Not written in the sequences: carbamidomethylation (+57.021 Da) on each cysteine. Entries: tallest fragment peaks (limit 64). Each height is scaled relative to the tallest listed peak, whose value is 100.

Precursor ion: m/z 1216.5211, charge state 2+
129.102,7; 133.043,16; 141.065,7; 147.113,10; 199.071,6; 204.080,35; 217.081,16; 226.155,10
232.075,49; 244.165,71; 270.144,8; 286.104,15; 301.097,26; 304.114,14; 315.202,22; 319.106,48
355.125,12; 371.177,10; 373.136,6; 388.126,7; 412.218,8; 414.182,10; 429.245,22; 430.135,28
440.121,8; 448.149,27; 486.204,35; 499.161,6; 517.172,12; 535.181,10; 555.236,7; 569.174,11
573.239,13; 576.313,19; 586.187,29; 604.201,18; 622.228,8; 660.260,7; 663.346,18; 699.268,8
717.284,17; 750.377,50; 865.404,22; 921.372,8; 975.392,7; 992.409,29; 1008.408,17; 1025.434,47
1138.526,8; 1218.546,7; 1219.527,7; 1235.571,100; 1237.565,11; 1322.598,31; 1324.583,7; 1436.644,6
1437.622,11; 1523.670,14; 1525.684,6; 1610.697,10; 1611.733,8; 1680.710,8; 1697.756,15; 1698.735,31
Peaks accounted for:
y1 147.113
y2 244.165
y3 315.202
y4 429.245
y5 576.313
y6 663.346
y7 750.377
y8 865.404
y9 1025.434
y10 1138.526
y11 1235.571
y12 1322.598
y13 1436.644
y14 1523.670
y15 1610.697
b2 232.075
b3 319.106
b4 448.149
b5 535.181
y1-H2O 129.102
y2-H2O 226.155
y4-NH3 412.218
y9-NH3 1008.408
y11-NH3 1218.546
y16-NH3 1680.710
b3-H2O 301.097
b4-H2O 430.135
b5-H2O 517.172
b6-H2O 604.201
b7-H2O 717.284
a1 133.043
a2 204.080
int SE-H2O 199.071
int SE 217.081
int SES-H2O 286.104
int SES 304.114
int PLC 371.177
int PLCD 486.204
int PLCDSS 660.260
Proposed peptides:
  CASESSISSSNSPLCDSSFNAPK | confident
Calculated monoisotopic mass: 2431.0268 Da; Precursor error: +0.4 ppm; Explained intensity: 76%; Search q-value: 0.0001; Measured neutral mass: 2431.028 Da; Order not fixed by the main ion series: C1-A2, S6-S8

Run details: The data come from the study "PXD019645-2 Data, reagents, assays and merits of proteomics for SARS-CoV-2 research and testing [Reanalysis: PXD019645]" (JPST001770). Proteolysis: trypsin. Instrument used: Orbitrap Fusion Lumos.